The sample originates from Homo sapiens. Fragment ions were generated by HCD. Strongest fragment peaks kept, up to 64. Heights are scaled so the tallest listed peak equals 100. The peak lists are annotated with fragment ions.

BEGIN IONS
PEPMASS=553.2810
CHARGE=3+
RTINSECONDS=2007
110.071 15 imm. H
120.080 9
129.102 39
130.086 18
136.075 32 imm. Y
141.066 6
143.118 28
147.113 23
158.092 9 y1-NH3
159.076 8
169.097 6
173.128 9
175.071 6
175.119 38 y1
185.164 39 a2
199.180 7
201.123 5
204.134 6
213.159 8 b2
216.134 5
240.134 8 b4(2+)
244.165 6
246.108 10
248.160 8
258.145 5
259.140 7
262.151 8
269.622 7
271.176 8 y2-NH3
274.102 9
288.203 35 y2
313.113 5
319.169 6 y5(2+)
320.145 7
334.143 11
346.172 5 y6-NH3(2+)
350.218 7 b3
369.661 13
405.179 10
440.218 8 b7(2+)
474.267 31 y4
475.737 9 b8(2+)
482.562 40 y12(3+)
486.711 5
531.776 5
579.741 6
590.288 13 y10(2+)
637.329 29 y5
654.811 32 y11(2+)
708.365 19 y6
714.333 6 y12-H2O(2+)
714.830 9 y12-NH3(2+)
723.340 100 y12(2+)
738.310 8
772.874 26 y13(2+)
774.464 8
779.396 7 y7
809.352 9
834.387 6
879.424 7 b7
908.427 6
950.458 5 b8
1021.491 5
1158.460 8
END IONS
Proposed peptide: LVHERDEAAYGELR, 0.99
Modifications: none
Chemical formula: C71H112N22O24
Precursor mass error: -0.5 ppm
Intensity explained: 61%
Bonds covered: 10 of 13